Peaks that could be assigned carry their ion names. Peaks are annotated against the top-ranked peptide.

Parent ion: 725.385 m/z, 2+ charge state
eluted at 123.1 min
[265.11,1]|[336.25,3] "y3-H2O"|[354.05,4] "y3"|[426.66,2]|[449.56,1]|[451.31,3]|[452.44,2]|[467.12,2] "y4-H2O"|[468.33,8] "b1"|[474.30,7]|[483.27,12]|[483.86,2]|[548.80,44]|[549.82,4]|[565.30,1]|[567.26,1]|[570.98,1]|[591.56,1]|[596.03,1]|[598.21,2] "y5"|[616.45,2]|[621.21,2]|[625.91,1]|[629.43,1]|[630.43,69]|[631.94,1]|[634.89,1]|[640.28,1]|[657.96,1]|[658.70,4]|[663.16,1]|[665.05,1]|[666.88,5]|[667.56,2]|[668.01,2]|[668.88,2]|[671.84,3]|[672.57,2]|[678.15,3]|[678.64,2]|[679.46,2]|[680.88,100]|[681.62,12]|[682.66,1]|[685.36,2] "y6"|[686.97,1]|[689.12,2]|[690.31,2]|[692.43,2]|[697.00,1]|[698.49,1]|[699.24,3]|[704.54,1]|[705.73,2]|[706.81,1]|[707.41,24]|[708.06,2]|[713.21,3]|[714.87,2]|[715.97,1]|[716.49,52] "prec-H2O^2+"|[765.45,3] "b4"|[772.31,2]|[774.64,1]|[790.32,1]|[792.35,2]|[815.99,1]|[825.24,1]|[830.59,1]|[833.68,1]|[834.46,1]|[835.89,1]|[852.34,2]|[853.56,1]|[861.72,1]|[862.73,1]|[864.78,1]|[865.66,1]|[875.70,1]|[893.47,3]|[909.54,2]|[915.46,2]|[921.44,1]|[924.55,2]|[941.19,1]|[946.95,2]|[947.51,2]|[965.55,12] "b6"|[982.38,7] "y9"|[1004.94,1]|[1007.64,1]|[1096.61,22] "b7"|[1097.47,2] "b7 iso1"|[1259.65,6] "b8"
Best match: [+304.2071]-YPLSSLMYTA
Estimated probability: 0.99
Elemental formula: C61[13C]7H105N11[15N]2O19S
Monoisotopic mass: 1448.7546 Da
Intensity explained: 24%
Bond coverage: 6 of 9
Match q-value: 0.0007
Organism: Mus musculus
Measured neutral mass: 1448.755 Da
Residues the ladder does not order: P2-S4, T9-A10

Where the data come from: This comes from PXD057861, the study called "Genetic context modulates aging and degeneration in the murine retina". organism=Mus musculus. Sample conditions: material: retina; mixed conditions: nine mouse strains at 4, 12 and 18 months, both sexes, plus pooled carrier channel. Protease used: trypsin. Fragmentation: CID; instrument: Orbitrap Eclipse. Fragment m/z values are accurate only to about 0.5.